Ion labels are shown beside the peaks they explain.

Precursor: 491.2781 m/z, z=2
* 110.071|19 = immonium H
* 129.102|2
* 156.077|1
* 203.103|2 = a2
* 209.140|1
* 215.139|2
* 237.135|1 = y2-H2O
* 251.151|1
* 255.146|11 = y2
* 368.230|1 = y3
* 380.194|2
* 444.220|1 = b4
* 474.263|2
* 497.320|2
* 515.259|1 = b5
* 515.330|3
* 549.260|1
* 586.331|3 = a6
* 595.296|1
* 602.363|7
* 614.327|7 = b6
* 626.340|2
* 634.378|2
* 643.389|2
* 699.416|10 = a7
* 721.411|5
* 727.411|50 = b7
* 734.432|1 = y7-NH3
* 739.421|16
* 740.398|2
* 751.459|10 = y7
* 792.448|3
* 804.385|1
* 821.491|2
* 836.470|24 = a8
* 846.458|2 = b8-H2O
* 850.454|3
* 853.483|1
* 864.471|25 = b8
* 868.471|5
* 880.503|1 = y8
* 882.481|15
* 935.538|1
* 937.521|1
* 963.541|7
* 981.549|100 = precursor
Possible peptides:
1. TEGRAVLHV	0.99
Modified residues: none
Theoretical neutral mass: 980.5403 Da
Precursor mass error: +1.3 ppm
Bonds covered: 7 of 8
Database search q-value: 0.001
Species: Homo sapiens
Precursor neutral mass: 980.542 Da
Residues whose order the peaks leave open: G3-R4

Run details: The biological source of the sample is Homo sapiens. Sample conditions: material: primary tumor tissue (large intestine); clinical group: mucinous adenocarcinoma; extract: HLA class I peptides (W6/32 immunoprecipitation). Digestion protocol: none (no protease). Data acquired on Orbitrap Ascend.